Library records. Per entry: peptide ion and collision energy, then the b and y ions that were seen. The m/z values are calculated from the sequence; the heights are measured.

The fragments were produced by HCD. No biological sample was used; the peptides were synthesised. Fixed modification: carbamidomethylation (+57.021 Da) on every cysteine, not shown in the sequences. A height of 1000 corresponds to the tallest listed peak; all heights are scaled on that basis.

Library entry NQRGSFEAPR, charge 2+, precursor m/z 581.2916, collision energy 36
#1 175.119[412] "y1"
#2 243.109[142] "b2"
#3 272.172[344] "y2"
#4 343.209[827] "y3"
#5 345.670[9] "b6++"
#6 399.210[141] "b3"
#7 410.191[60] "b7++"
#8 456.231[30] "b4"
#9 460.241[92] "y8++"
#10 472.251[156] "y4"
#11 524.270[86] "y9++"
#12 543.263[56] "b5"
#13 619.320[178] "y5"
#14 690.332[120] "b6"
#15 706.352[155] "y6"
#16 763.373[861] "y7"
#17 819.374[1000] "b7"
#18 890.411[597] "b8"
#19 987.464[78] "b9"

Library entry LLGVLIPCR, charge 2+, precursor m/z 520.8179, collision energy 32
#1 175.119[51] "y1"
#2 227.175[345] "b2"
#3 273.147[3] "y4++"
#4 284.197[313] "b3"
#5 329.689[1] "y5++"
#6 335.150[8] "y2"
#7 379.223[2] "y6++"
#8 383.265[146] "b4"
#9 407.734[1] "y7++"
#10 432.202[499] "y3"
#11 464.276[3] "y8++"
#12 496.349[54] "b5"
#13 545.286[295] "y4"
#14 609.433[3] "b6"
#15 658.370[685] "y5"
#16 757.439[80] "y6"
#17 814.460[1000] "y7"
#18 927.544[66] "y8"

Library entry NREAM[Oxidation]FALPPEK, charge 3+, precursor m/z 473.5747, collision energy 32
#1 147.113[104] "y1"
#2 187.108[9] "y3++"
#3 200.601[10] "b3++"
#4 235.634[82] "y4++"
#5 236.119[30] "b4++"
#6 271.151[8] "b2"
#7 276.155[25] "y2"
#8 292.176[8] "y5++"
#9 309.637[149] "b5++"
#10 373.208[302] "y3"
#11 383.171[47] "b6++"
#12 400.194[65] "b3"
#13 418.690[7] "b7++"
#14 470.261[1000] "y4"
#15 471.231[257] "b4"
#16 583.345[191] "y5"
#17 618.266[402] "b5"
#18 654.382[75] "y6"
#19 765.335[228] "b6"
#20 801.451[68] "y7"
#21 836.372[181] "b7"
#22 949.456[12] "b8"

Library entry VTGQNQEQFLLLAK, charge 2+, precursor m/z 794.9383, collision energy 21
#1 147.113[167] "y1"
#2 201.123[184] "b2"
#3 218.150[518] "y2"
#4 258.145[8] "b3"
#5 331.234[563] "y3"
#6 386.203[225] "b4"
#7 444.318[327] "y4"
#8 500.246[127] "b5"
#9 557.402[132] "y5"
#10 602.340[93] "y10++"
#11 628.305[104] "b6"
#12 666.370[149] "y11++"
#13 694.880[1000] "y12++"
#14 704.471[196] "y6"
#15 745.404[637] "y13++"
#16 757.348[77] "b7"
#17 832.529[224] "y7"
#18 885.406[60] "b8"
#19 961.572[367] "y8"
#20 1032.474[54] "b9"
#21 1089.630[237] "y9"
#22 1145.559[125] "b10"
#23 1203.673[473] "y10"
#24 1258.643[173] "b11"
#25 1331.732[22] "y11"
#26 1371.727[179] "b12"
#27 1388.753[174] "y12"
#28 1442.764[50] "b13"
#29 1489.801[8] "y13"

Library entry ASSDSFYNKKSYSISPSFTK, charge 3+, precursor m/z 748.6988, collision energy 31
#1 147.113[1000] "y1"
#2 159.076[702] "b2"
#3 248.160[365] "y2"
#4 361.135[165] "b4"
#5 448.167[108] "b5"
#6 482.261[96] "y4"
#7 558.782[53] "y10++"
#8 564.770[56] "b10++"
#9 579.314[753] "y5"
#10 608.286[85] "b11++"
#11 622.830[119] "y11++"
#12 666.346[833] "y6"
#13 733.333[98] "b13++"
#14 743.899[194] "y13++"
#15 825.430[365] "y14++"
#16 833.391[112] "b15++"
#17 866.462[537] "y8"
#18 898.965[265] "y15++"
#19 942.481[478] "y16++"
#20 999.994[318] "y17++"
#21 1029.525[299] "y9"
#22 1043.510[600] "y18++"
#23 1087.026[153] "y19++"
#24 1116.557[520] "y10"
#25 1244.652[181] "y11"

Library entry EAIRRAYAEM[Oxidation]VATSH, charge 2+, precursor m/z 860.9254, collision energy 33
#1 156.077[359] "y1"
#2 243.109[239] "y2"
#3 344.156[78] "y3"
#4 415.194[112] "y4"
#5 514.262[46] "y5"
#6 530.780[93] "b9++"
#7 689.351[54] "b12++"
#8 739.875[53] "b13++"
#9 760.886[1000] "y13++"
#10 783.391[176] "b14++"
#11 796.404[65] "y14++"
#12 1060.553[83] "b9"

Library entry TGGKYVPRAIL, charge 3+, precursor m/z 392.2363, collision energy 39
#1 132.102[502] "y1"
#2 159.076[263] "b2"
#3 216.098[56] "b3"
#4 245.186[23] "y2"
#5 285.192[20] "y5++"
#6 344.193[136] "b4"
#7 352.192[6] "b7++"
#8 430.243[327] "b8++"
#9 465.761[27] "b9++"
#10 472.324[106] "y4"
#11 507.256[237] "b5"
#12 508.816[16] "y9++"
#13 569.377[1000] "y5"
#14 606.325[67] "b6"
#15 668.445[121] "y6"
#16 831.509[169] "y7"
#17 859.478[13] "b8"
#18 930.516[11] "b9"

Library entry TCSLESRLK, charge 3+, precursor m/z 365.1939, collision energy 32
#1 147.113[396] "y1"
#2 252.169[167] "y4++"
#3 260.197[135] "y2"
#4 262.086[98] "b2"
#5 316.690[62] "y5++"
#6 349.118[40] "b3"
#7 373.232[74] "y6++"
#8 416.298[111] "y3"
#9 416.748[58] "y7++"
#10 503.330[646] "y4"
#11 632.373[1000] "y5"
#12 745.457[248] "y6"
#13 832.489[130] "y7"

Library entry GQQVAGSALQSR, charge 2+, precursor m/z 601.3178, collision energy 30
#1 175.119[123] "y1"
#2 186.087[261] "b2"
#3 262.151[132] "y2"
#4 314.146[409] "b3"
#5 390.210[44] "y3"
#6 413.214[97] "b4"
#7 503.294[57] "y4"
#8 574.331[107] "y5"
#9 661.363[120] "y6"
#10 718.384[665] "y7"
#11 789.421[1000] "y8"
#12 888.490[359] "y9"
#13 1016.548[211] "y10"

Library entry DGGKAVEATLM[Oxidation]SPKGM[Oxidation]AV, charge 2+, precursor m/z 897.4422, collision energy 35
#1 173.056[94] "b2"
#2 189.123[37] "y2"
#3 230.077[85] "b3"
#4 336.159[38] "y3"
#5 358.172[479] "b4"
#6 393.180[47] "y4"
#7 415.206[28] "b9++"
#8 429.209[1000] "b5"
#9 521.275[90] "y5"
#10 528.278[597] "b6"
#11 618.328[728] "y6"
#12 657.320[172] "b7"
#13 705.360[314] "y7"
#14 728.357[123] "b8"
#15 729.867[41] "b15++"
#16 829.405[80] "b9"
#17 852.395[112] "y8"
#18 942.489[70] "b10"
#19 965.479[90] "y9"
#20 1066.527[99] "y10"
#21 1137.564[81] "y11"
#22 1176.557[52] "b12"
#23 1266.607[76] "y12"
#24 1365.675[44] "y13"
#25 1436.712[33] "y14"

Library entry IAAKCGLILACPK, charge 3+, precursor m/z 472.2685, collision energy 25
#1 147.113[37] "y1"
#2 185.128[206] "b2"
#3 238.120[12] "y4++"
#4 244.166[235] "y2"
#5 256.166[19] "b3"
#6 294.662[137] "y5++"
#7 301.160[98] "b6++"
#8 351.204[63] "y6++"
#9 357.702[118] "b7++"
#10 404.196[143] "y3"
#11 414.244[36] "b8++"
#12 470.786[11] "b9++"
#13 475.233[563] "y4"
#14 516.272[9] "y9++"
#15 580.320[120] "y10++"
#16 588.317[1000] "y5"
#17 601.313[149] "b6"
#18 615.839[675] "y11++"
#19 634.846[99] "b12++"
#20 651.357[956] "y12++"
#21 701.401[350] "y6"
#22 714.397[629] "b7"
#23 814.486[21] "y7"
#24 827.481[239] "b8"
#25 871.507[90] "y8"
#26 1031.538[157] "y9"

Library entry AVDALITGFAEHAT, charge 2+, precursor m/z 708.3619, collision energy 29
#1 120.066[10] "y1"
#2 171.113[279] "b2"
#3 286.140[610] "b3"
#4 328.162[313] "y3"
#5 357.177[775] "b4"
#6 457.204[110] "y4"
#7 470.261[540] "b5"
#8 528.241[146] "y5"
#9 583.345[134] "b6"
#10 675.310[116] "y6"
#11 684.393[59] "b7"
#12 732.331[495] "y7"
#13 833.379[1000] "y8"
#14 946.463[793] "y9"
#15 1059.547[257] "y10"
#16 1130.584[94] "y11"
#17 1245.611[205] "y12"